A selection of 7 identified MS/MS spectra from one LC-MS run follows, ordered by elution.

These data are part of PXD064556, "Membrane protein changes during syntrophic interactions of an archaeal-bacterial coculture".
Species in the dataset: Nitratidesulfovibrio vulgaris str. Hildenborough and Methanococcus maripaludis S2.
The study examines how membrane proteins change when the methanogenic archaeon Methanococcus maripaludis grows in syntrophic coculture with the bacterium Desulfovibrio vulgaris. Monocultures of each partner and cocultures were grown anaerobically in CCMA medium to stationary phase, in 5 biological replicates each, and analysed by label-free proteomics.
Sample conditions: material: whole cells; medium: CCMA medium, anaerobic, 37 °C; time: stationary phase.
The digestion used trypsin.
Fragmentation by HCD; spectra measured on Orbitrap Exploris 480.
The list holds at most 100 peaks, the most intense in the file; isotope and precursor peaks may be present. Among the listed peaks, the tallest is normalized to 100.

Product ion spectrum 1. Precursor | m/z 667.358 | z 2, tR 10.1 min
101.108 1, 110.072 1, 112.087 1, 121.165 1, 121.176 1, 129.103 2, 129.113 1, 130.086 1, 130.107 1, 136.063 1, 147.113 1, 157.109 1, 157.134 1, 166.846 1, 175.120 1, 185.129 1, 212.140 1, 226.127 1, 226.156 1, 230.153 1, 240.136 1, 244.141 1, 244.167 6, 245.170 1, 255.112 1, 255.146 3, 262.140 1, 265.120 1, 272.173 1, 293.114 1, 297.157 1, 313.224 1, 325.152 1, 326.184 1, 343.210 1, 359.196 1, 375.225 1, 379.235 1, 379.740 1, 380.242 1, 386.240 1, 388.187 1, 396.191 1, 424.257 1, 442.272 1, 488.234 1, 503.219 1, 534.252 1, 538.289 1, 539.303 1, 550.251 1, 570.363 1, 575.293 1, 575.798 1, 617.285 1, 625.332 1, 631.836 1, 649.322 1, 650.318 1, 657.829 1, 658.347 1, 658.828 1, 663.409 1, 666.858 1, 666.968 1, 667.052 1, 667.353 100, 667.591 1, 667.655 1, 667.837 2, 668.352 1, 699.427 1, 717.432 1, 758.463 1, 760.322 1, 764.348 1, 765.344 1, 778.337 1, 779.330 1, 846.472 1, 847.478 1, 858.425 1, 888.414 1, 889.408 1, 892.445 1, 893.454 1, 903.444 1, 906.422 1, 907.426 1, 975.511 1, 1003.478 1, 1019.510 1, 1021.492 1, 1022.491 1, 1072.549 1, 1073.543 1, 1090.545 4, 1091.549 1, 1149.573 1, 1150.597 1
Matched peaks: y1 = 147.113 | y2 = 244.167 | y3 = 359.196 | y4 = 488.234 | y5 = 617.285 | y6 = 764.348 | y7 = 892.445 | y8 = 1021.492 | y9 = 1149.573 | y9++ = 575.293 | y10++ = 631.836 | b2 = 185.129 | b3 = 313.224 | b4 = 442.272 | b5 = 570.363 | b6 = 717.432 | b7 = 846.472 | b8 = 975.511 | b9 = 1090.545 | y1-H2O = 129.103 | y1-NH3 = 130.086 | y2-H2O = 226.156 | y8-H2O = 1003.478 | b4-H2O = 424.257 | b6-H2O = 699.427 | b9-H2O = 1072.549 | a2 = 157.134 | precursor-H2O++ = 658.347 | precursor++ = 667.353 | int(KEK) = 386.240 | K immonium = 101.108 | y1-H2O isotope = 130.107 | y2 isotope = 245.170 | y9++ isotope = 575.798 | b7 isotope = 847.478 | y7 isotope = 893.454 | y8 isotope = 1022.491 | b9-H2O isotope = 1073.543 | b9 isotope = 1091.549
Rank 1: ALKEKFEEDPK (near certain, 99%)
Formula: C60H96N14O20
Calculated monoisotopic mass: 1332.6925 Da
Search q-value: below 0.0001

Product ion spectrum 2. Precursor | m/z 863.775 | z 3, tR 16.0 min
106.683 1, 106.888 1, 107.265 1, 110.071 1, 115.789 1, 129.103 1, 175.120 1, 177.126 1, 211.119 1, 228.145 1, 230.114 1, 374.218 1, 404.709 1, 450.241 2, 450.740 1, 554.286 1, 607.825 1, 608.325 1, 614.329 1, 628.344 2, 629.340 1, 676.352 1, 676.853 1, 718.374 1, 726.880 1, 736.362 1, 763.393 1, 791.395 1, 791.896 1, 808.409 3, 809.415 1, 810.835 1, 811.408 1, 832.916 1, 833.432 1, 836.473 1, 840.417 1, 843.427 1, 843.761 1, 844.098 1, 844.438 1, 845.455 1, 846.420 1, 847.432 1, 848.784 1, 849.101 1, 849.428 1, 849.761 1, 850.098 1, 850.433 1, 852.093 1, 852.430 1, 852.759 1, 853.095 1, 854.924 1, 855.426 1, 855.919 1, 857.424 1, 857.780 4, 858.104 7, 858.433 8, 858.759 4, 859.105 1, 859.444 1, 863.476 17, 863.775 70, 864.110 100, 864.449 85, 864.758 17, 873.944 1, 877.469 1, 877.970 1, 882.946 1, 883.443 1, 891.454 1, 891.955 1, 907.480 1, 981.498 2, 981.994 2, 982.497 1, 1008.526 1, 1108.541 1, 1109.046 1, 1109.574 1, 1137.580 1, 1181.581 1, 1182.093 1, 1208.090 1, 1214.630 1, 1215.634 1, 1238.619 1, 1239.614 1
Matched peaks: y1 = 175.120 | y4 = 374.218 | y8 = 808.409 | y8++ = 404.709 | y9 = 907.480 | y10 = 1008.526 | y11 = 1137.580 | y12 = 1238.619 | y18++ = 981.498 | y22++ = 1181.581 | b2 = 228.145 | b6 = 628.344 | b8++ = 450.241 | b11 = 1214.630 | b11++ = 607.825 | b12++ = 676.352 | b13++ = 726.880 | b14++ = 791.395 | b16++ = 891.454 | b20++ = 1108.541 | b23++ = 1208.090 | b2-NH3 = 211.119 | b13-NH3++ = 718.374 | b15-H2O++ = 832.916 | b16-NH3++ = 882.946 | precursor-H2O+++ = 857.780 | precursor-NH3+++ = 858.104 | precursor+++ = 863.775 | H immonium = 110.071 | b8++ isotope = 450.740 | b11++ isotope = 608.325 | b12++ isotope = 676.853 | b14++ isotope = 791.896 | y8 isotope = 809.415 | precursor-NH3+++ isotope = 858.433 | precursor+++ isotope = 864.110 | precursor+++ 2nd isotope = 864.449 | b16-NH3++ isotope = 883.443 | b16++ isotope = 891.955 | y18++ isotope = 981.994 | y18++ 2nd isotope = 982.497 | b20++ isotope = 1109.046 | b11 isotope = 1215.634 | y12 isotope = 1239.614
Rank 1: ARTALDRDALMHTETVPAHEAAGR (very likely, 90%)
Formula: C107H177N37O36S
Calculated monoisotopic mass: 2588.2878 Da
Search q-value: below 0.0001

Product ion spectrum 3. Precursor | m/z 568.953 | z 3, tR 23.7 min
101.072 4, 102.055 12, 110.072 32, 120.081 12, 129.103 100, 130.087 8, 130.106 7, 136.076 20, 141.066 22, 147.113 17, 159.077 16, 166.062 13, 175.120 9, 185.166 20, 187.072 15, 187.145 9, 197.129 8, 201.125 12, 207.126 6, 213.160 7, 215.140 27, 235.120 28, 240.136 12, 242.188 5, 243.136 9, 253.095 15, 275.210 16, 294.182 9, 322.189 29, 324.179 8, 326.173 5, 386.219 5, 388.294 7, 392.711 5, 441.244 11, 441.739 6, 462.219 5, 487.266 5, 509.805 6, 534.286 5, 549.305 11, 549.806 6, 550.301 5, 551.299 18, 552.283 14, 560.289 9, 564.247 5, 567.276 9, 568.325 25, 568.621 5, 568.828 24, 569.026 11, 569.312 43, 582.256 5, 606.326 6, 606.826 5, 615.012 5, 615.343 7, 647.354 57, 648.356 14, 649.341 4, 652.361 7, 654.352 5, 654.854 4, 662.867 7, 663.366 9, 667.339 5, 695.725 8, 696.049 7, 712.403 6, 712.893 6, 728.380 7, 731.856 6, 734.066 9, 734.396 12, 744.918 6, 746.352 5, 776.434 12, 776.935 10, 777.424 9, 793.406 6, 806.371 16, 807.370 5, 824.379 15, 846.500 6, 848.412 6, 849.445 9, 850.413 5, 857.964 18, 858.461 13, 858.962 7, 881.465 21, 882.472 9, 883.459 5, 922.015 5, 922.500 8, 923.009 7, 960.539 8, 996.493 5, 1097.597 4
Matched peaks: y1 = 175.120 | y2 = 322.189 | y5 = 647.354 | y5++ = 324.179 | y6++ = 392.711 | y7 = 881.465 | y7++ = 441.244 | y8 = 996.493 | y9++ = 567.276 | y11++ = 667.339 | y12++ = 731.856 | b2 = 243.136 | b7 = 824.379 | b7-H2O = 806.371 | a1 = 102.055 | a2 = 215.140 | int(PLD) = 326.173 | int(PHPLD) = 560.289 | H immonium = 110.072 | F immonium = 120.081 | y5 isotope = 648.356 | b7-H2O isotope = 807.370 | y7 isotope = 882.472
Rank 1: ELESIHDPHPLDFR (near certain, 99%)
Formula: C76H113N21O24
Calculated monoisotopic mass: 1703.8267 Da
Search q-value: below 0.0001

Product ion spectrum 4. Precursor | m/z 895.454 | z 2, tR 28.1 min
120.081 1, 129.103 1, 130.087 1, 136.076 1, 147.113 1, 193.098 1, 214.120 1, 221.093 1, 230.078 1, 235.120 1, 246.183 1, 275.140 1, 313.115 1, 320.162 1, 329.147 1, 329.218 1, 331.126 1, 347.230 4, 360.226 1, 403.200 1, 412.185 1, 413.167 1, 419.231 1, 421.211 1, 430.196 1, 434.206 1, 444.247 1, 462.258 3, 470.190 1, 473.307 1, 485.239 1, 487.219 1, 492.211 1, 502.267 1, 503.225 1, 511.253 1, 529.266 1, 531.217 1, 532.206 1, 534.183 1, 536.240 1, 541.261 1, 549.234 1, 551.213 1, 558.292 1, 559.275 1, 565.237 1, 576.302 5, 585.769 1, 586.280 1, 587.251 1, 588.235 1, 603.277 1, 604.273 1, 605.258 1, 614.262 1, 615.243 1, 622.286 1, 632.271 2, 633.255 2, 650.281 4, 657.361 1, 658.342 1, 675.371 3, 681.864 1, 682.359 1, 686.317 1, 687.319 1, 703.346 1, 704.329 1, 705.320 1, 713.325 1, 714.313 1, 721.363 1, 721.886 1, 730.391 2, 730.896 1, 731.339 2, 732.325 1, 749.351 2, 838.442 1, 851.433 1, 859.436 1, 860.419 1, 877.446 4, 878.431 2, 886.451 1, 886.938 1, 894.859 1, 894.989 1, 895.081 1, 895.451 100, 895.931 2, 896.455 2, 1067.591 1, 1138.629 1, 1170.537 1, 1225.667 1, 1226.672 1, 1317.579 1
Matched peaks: y1 = 147.113 | y2 = 246.183 | y3 = 360.226 | y4 = 473.307 | y9 = 1067.591 | y10 = 1138.629 | y11 = 1225.667 | y12++ = 681.864 | y13++ = 730.391 | b3 = 331.126 | b5 = 565.237 | b11 = 1170.537 | b11++ = 585.769 | b12 = 1317.579 | y1-H2O = 129.103 | y1-NH3 = 130.087 | y13-NH3++ = 721.886 | b3-H2O = 313.115 | b10-H2O++ = 503.225 | precursor-H2O++ = 886.451 | precursor-NH3++ = 886.938 | precursor++ = 895.451 | F immonium = 120.081 | y13++ isotope = 730.896 | y11 isotope = 1226.672
Rank 1: TNDPHSATAQFFINVK (near certain, 99%)
Formula: C80H120N22O25
Calculated monoisotopic mass: 1788.8795 Da
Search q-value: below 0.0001

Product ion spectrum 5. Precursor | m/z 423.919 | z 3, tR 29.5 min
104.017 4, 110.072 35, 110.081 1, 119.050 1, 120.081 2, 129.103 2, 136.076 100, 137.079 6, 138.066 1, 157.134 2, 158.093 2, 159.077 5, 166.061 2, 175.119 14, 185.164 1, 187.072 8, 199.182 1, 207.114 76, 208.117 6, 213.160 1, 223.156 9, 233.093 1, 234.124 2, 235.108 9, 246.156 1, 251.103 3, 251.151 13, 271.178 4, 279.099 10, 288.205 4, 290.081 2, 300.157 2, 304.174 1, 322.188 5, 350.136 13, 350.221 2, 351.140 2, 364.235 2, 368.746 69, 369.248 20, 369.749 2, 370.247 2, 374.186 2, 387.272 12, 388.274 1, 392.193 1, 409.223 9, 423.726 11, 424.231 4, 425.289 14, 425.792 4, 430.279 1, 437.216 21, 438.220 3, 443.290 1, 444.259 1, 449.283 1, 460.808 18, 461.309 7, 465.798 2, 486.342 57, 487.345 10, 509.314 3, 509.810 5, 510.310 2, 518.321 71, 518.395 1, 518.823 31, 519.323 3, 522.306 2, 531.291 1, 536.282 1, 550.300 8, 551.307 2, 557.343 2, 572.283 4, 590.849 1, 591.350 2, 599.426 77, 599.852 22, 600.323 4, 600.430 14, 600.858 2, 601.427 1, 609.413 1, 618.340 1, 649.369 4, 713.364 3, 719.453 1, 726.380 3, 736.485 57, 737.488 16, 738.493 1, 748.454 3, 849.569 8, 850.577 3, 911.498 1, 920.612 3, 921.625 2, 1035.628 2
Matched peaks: y1 = 175.119 | y2 = 288.205 | y3 = 387.272 | y4 = 486.342 | y5 = 599.426 | y6 = 736.485 | y6++ = 368.746 | y7 = 849.569 | y8 = 920.612 | y8++ = 460.808 | y9 = 1035.628 | y9++ = 518.321 | y10++ = 599.852 | b2 = 235.108 | b3 = 350.136 | y1-NH3 = 158.093 | y2-NH3 = 271.178 | y6-NH3 = 719.453 | y9-H2O++ = 509.314 | y9-NH3++ = 509.810 | y10-H2O++ = 590.849 | a2 = 207.114 | int(DA-CO) = 159.077 | int(IV-CO) = 185.164 | int(DA) = 187.072 | int(IV) = 213.160 | int(LH-CO) = 223.156 | int(YD-CO) = 251.103 | int(LH) = 251.151 | int(YD) = 279.099 | int(DAL) = 300.157 | int(ALH) = 322.188 | int(HIV) = 350.221 | int(LHI) = 364.235 | int(DALH) = 437.216 | H immonium = 110.072 | Y immonium = 136.076 | Y immonium isotope = 137.079 | a2 isotope = 208.117 | b3 isotope = 351.140 | y6++ isotope = 369.248 | y6++ 2nd isotope = 369.749 | y6++ 3rd isotope = 370.247 | y3 isotope = 388.274 | int(DALH) isotope = 438.220 | y8++ isotope = 461.309 | y4 isotope = 487.345 | y9-NH3++ isotope = 510.310 | y9++ isotope = 518.823 | y9++ 2nd isotope = 519.323 | y10-H2O++ isotope = 591.350 | y5 isotope = 600.430 | y6 isotope = 737.488 | y6 2nd isotope = 738.493 | y7 isotope = 850.577
Rank 1: AYDALHIVVLR (near certain, 99%)
Formula: C59H96N16O15
Calculated monoisotopic mass: 1268.7241 Da
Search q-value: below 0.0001

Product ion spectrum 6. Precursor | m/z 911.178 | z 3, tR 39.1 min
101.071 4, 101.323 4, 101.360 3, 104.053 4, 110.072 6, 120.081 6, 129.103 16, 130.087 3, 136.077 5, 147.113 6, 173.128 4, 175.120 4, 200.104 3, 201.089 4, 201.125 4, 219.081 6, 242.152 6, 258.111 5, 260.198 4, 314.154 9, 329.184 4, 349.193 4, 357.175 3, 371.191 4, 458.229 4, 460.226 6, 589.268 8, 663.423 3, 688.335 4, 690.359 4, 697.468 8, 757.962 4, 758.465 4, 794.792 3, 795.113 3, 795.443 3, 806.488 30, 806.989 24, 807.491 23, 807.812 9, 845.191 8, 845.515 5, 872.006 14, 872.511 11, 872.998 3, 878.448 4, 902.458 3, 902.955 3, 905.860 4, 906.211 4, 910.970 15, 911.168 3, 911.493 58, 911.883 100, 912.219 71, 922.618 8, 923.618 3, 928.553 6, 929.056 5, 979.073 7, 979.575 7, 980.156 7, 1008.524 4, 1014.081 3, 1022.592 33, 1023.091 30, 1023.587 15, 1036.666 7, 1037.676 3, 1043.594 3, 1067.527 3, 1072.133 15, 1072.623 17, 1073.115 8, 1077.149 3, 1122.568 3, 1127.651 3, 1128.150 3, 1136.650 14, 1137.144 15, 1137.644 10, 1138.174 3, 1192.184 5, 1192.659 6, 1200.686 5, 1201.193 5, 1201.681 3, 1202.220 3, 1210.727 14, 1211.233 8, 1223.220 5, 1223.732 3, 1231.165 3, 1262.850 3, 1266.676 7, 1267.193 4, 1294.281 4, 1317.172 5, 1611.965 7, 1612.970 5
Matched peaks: y1 = 147.113 | y2 = 260.198 | y7 = 697.468 | y9 = 922.618 | y10 = 1036.666 | y12 = 1262.850 | y14++ = 757.962 | y15 = 1611.965 | y15++ = 806.488 | y16++ = 872.006 | y17++ = 928.553 | y18++ = 979.073 | y19++ = 1022.592 | y20++ = 1072.133 | y21++ = 1136.650 | y22++ = 1200.686 | b2 = 219.081 | b4 = 460.226 | b5 = 589.268 | b6 = 688.335 | y1-H2O = 129.103 | y1-NH3 = 130.087 | y19-NH3++ = 1014.081 | y21-H2O++ = 1127.651 | y22-NH3++ = 1192.184 | b3-H2O = 314.154 | int(SL-CO) = 173.128 | int(SL) = 201.125 | int(LQ) = 242.152 | int(QE) = 258.111 | int(SLQ) = 329.184 | int(SLQE) = 458.229 | int(PHDLIN) = 690.359 | Q immonium = 101.071 | M immonium = 104.053 | H immonium = 110.072 | y14++ isotope = 758.465 | y15++ isotope = 806.989 | y15++ 2nd isotope = 807.491 | y16++ isotope = 872.511 | y9 isotope = 923.618 | y17++ isotope = 929.056 | y18++ isotope = 979.575 | y19++ isotope = 1023.091 | y19++ 2nd isotope = 1023.587 | y10 isotope = 1037.676 | y21-H2O++ isotope = 1128.150 | y21++ isotope = 1137.144 | y21++ 2nd isotope = 1137.644 | y22++ isotope = 1201.193 | y15 isotope = 1612.970
Rank 1: MSLQEVSTLMPHDLINPKPVAAVLK (near certain, 99%)
Formula: C122H207N31O35S2
Calculated monoisotopic mass: 2730.4812 Da
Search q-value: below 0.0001

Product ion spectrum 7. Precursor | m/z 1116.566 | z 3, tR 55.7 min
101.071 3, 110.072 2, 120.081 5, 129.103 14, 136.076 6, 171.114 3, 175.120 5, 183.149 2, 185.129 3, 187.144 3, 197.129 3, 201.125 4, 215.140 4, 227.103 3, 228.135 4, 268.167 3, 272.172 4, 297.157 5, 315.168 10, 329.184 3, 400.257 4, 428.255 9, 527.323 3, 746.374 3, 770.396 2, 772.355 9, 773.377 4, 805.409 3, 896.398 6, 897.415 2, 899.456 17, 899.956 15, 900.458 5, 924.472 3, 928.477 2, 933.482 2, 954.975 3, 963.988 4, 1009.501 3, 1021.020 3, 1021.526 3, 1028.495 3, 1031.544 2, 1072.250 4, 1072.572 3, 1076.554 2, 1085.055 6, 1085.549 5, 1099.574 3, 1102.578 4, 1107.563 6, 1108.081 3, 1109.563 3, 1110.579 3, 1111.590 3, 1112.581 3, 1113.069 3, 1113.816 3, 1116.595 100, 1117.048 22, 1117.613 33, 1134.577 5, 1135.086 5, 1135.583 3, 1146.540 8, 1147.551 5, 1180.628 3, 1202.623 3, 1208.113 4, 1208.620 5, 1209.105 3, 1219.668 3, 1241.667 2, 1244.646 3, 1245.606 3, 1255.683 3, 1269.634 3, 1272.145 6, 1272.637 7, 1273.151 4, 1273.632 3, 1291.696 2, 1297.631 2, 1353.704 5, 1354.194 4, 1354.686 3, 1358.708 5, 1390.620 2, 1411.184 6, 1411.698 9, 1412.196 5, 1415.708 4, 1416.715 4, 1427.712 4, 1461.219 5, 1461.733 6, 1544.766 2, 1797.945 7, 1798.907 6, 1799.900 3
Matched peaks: y1 = 175.120 | y7 = 896.398 | y8 = 1009.501 | y9 = 1146.540 | y10 = 1245.606 | y11 = 1358.708 | y12 = 1415.708 | y13 = 1544.766 | y16++ = 899.456 | y17++ = 963.988 | y19++ = 1085.055 | y20++ = 1134.577 | y21++ = 1208.113 | y23++ = 1272.145 | y25++ = 1411.184 | b2 = 201.125 | b3 = 315.168 | b4 = 428.255 | b5 = 527.323 | b7 = 805.409 | b9 = 933.482 | y17-H2O++ = 954.975 | b3-H2O = 297.157 | a4 = 400.257 | int(TNL) = 329.184 | H immonium = 110.072 | F immonium = 120.081 | Y immonium = 136.076 | y16++ isotope = 899.956 | y16++ 2nd isotope = 900.458 | y19++ isotope = 1085.549 | y20++ isotope = 1135.086 | y20++ 2nd isotope = 1135.583 | y9 isotope = 1147.551 | y21++ isotope = 1208.620 | y23++ isotope = 1272.637 | y12 isotope = 1416.715
Rank 1: VTNLVDYGAFVELEPGVEGLVHISEMSWTR (near certain, 99%)
Formula: C151H231N37O47S
Calculated monoisotopic mass: 3346.6544 Da
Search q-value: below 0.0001